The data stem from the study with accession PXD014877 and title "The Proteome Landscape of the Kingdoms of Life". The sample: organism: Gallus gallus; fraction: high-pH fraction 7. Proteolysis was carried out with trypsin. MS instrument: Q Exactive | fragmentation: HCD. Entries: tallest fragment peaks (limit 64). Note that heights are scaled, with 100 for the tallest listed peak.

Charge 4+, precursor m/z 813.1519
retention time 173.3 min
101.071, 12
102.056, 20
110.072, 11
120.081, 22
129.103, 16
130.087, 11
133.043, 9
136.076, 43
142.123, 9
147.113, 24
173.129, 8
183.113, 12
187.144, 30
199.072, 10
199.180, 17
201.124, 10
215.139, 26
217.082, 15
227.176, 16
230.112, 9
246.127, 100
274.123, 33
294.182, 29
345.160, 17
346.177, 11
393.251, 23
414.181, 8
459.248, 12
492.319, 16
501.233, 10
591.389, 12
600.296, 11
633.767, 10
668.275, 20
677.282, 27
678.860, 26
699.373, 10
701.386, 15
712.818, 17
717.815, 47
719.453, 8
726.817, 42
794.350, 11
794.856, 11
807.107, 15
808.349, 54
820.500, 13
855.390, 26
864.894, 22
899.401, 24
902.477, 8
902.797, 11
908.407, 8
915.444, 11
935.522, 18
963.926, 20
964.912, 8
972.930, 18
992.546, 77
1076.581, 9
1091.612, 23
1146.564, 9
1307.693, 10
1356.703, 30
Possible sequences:
1) LTPPTLEEMGHC[Carbamidomethyl]NSVYLSEVGDTQVVVFK - 0.85
Mods: carbamidomethylation on C12
Molecular formula: C143H225N35O47S2
Monoisotopic mass: 3248.5734 Da
Precursor mass error: +1.6 ppm
Backbone bonds with an ion: 12 of 28
Explained peaks:
101.071, 12 imm Q
102.056, 20 imm E
110.072, 11 imm H
120.081, 22 imm F
129.103, 16 y1-H2O
130.087, 11 y1-NH3
133.043, 9 imm C(cam)
136.076, 43 imm Y
142.123, 9 ?
147.113, 24 y1
173.129, 8 ?
183.113, 12 ?
187.144, 30 a2
199.072, 10 ?
199.180, 17 ?
201.124, 10 ?
215.139, 26 b2
217.082, 15 ?
227.176, 16 ?
230.112, 9 ?
246.127, 100 ?
274.123, 33 ?
294.182, 29 y2
345.160, 17 ?
346.177, 11 ?
393.251, 23 y3
414.181, 8 ?
459.248, 12 ?
492.319, 16 y4
501.233, 10 ?
591.389, 12 y5
600.296, 11 ?
633.767, 10 ?
668.275, 20 ?
677.282, 27 ?
678.860, 26 ?
699.373, 10 ?
701.386, 15 ?
712.818, 17 ?
717.815, 47 ?
719.453, 8 y6
726.817, 42 ?
794.350, 11 ?
794.856, 11 ?
807.107, 15 ?
808.349, 54 ?
820.500, 13 y7
855.390, 26 ?
864.894, 22 ?
899.401, 24 ?
902.477, 8 ?
902.797, 11 ?
908.407, 8 ?
915.444, 11 ?
935.522, 18 y8
963.926, 20 ?
964.912, 8 ?
972.930, 18 ?
992.546, 77 y9
1076.581, 9 ?
1091.612, 23 y10
1146.564, 9 ?
1307.693, 10 y12
1356.703, 30 ?
Likely co-fragmented peptide: C[Carbamidomethyl]IASLNGDPAVHGFIVQLPLDSDKPINTEK, 4+, precursor 812.92. Ions: 274.123 (b2); 345.160 (b3); 701.386 (y6); 1146.564 (y10); 1356.703 (y12)